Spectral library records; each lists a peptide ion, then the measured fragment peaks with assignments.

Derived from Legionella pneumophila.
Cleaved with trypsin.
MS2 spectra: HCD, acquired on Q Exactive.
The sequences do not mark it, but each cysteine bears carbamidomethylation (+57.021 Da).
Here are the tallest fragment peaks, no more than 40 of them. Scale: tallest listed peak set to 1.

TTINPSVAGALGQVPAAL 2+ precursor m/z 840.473
120.081 <0.03>  132.102 <0.04>(y1)  141.102 <0.18>(internal PA-CO)  143.082 <0.03>(internal AA)  169.097 <0.59>(internal PA)  185.092 <0.03>(b2-H2O)  186.087 <0.04>(internal GQ)  197.129 <0.03>(internal VP)
203.103 <0.05>(b2)  203.139 <0.11>(y2)  228.134 <0.07>(internal IN)  240.134 <0.51>(internal PAA)  258.145 <0.03>(internal SVA)  268.166 <0.03>(internal VPA)  274.176 <0.05>(y3)  298.176 <0.07>(b3-H2O)
299.171 <0.05>(internal LGQ)  302.356 <0.03>  302.367 <0.10>  339.202 <0.03>(internal VPAA)  353.218 <0.05>(y4-H2O)  371.229 <1.00>(y4)  430.230 <0.07>(b4)  470.298 <0.09>(y5)
483.256 <0.04>(internal PSVAGA)  498.267 <0.03>  513.286 <0.03>  526.299 <0.04>  580.308 <0.04>  596.341 <0.03>  597.336 <0.08>  695.372 <0.06>(b7-H2O)
710.383 <0.03>  713.383 <0.04>(b7)  781.420 <0.05>  880.489 <0.07>  894.468 <0.06>(b10-H2O)  912.479 <0.07>(b10)  1210.645 <0.04>(b13)  1309.710 <0.04>(b14)
ID confidence: very strong

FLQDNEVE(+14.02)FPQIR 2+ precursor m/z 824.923
101.071 <0.36>(imm(Q))  120.081 <0.86>(imm(F))  129.102 <0.15>  136.076 <0.47>  147.113 <0.16>  159.092 <0.20>  169.086 <0.13>  175.119 <0.26>(y1)
182.081 <0.17>  199.181 <0.19>  201.123 <0.19>(internal EV-CO)  205.097 <0.17>  212.972 <0.19>  212.978 <0.21>  215.139 <0.13>  227.175 <0.15>
229.118 <0.15>(internal EV)  233.165 <0.54>(a2)  242.150 <0.16>(internal LQ)  244.093 <0.26>(internal QD)  261.160 <0.22>(b2)  277.118 <0.16>  279.134 <0.14>  302.358 <0.15>
392.214 <0.15>  495.170 <0.17>  496.288 <0.13>(y4-NH3)  513.315 <1.00>(y4)  660.384 <0.51>(y5)  695.373 <0.28>  803.442 <0.81>(y6)  853.431 <0.15>
865.478 <0.17>  902.510 <0.58>(y7)  966.514 <0.21>  980.506 <0.21>  1031.554 <0.17>(y8)  1143.569 <0.21>  1145.597 <0.22>(y9)  1260.622 <0.33>(y10)
ID confidence: strong